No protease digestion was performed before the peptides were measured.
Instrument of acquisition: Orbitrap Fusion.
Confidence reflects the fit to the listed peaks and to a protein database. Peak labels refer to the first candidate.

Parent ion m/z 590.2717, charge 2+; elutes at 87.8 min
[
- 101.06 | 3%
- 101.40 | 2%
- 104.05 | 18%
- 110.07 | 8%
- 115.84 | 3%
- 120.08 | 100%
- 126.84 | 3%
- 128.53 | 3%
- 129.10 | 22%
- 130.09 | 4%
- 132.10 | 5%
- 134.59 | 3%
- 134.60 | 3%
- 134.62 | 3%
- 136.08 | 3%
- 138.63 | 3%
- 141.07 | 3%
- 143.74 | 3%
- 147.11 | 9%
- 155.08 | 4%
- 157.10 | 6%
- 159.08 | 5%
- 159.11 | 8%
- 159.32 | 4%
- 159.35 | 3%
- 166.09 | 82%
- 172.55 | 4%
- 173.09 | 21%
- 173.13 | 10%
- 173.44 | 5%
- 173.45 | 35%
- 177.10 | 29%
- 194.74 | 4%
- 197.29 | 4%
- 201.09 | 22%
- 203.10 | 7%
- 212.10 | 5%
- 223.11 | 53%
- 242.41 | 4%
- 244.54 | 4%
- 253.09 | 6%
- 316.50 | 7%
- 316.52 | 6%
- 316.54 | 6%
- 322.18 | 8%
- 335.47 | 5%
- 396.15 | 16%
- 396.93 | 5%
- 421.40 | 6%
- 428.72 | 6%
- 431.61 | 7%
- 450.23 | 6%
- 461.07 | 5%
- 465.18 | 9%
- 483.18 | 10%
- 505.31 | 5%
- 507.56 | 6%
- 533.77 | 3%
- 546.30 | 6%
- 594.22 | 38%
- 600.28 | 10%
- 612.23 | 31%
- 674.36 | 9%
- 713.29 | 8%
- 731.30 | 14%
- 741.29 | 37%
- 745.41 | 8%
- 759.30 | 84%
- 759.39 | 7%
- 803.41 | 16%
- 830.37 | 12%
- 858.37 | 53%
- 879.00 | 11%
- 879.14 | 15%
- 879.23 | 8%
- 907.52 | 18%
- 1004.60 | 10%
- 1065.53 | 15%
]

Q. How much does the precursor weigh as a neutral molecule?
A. From (m/z − 1.00728) × 2 we get 1178.529 Da.

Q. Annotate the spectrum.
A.
- Imm-F, 120.08
- b6, 759.30
- y1, 166.09
- b7, 858.37
- y2, 223.11
- b5-H2O, 594.22
- b6-H2O, 741.29
- b5, 612.23
- VG-CO internal, 129.10
- b3, 396.15
- a6, 731.30
- a7, 830.37
- b4, 483.18
- b4-H2O, 465.18
- y3, 322.18
- Imm-H, 110.07
- VG internal, 157.10

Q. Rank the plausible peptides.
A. EEHSEFVVGF
Conf.: almost certain, 99%

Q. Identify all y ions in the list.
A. y1, y2 and y3.

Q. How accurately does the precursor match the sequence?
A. From the calculated m/z, 590.2695, an error of +3.8 ppm follows.

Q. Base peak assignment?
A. For m/z 120.08, the assignment is Imm-F: the immonium ion of phenylalanine.